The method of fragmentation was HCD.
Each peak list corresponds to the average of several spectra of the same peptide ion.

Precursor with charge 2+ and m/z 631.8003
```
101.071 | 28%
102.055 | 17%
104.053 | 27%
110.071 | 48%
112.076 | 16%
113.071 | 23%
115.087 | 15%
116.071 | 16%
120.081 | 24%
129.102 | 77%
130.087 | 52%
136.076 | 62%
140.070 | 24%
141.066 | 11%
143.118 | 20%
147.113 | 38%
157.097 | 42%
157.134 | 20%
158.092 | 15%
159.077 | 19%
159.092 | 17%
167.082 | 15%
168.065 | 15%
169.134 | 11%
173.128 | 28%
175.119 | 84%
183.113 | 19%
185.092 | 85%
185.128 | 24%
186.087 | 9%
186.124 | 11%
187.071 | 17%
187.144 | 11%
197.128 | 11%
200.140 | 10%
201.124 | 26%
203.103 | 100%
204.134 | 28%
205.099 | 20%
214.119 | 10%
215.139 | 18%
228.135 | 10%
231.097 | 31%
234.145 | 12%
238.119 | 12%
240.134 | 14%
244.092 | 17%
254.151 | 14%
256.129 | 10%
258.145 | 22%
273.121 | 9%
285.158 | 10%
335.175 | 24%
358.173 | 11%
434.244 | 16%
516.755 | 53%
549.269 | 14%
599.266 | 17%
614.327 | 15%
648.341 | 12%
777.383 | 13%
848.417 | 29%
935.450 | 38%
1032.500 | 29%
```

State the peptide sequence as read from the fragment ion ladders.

The 2+ precursor ion, m/z 631.8003, has neutral mass 1261.586 Da.

y series, reading in from the C-terminus, initial value water plus a proton (19.018):
y1 147.113: +128.095 = K
y2 204.134: +57.021 = G
y3 335.175: +131.041 = M
y4 434.244: +99.069 = V
y5 549.269: +115.025 = D
y6 648.341: +99.072 = V
y7 777.383: +129.042 = E
y8 848.417: +71.034 = A
y9 935.450: +87.033 = S
y10 1032.500: +97.050 = P
From: last y ion; to: whole peptide (MH+); difference: 230.09 = possibly E + T, or M + V (order not shown)

These singly charged ions give only part of the sequence: <230.09>PSAEVDVMGK.

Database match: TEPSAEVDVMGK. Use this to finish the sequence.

Gap 230.09 -> TE (230.090)
Total: 1261.586 Da calculated, 1261.586 Da from the precursor.

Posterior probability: 99%
Ion assignments: a2+ (203.103); y1-H2O+ (129.102); y10++ (516.755); y1-NH3+ (130.087); y1+ (147.113); y9+ (935.450); b2+ (231.097); y10+ (1032.500); y8+ (848.417); y2+ (204.134); imm. M (104.053); y3+ (335.175); PSAEVD internal (599.266); imm. E (102.055); y4+ (434.244); y5+ (549.269); y7+ (777.383); PSA-H2O internal (238.119); y6+ (648.341); y2-H2O+ (186.124); PSA internal (256.129)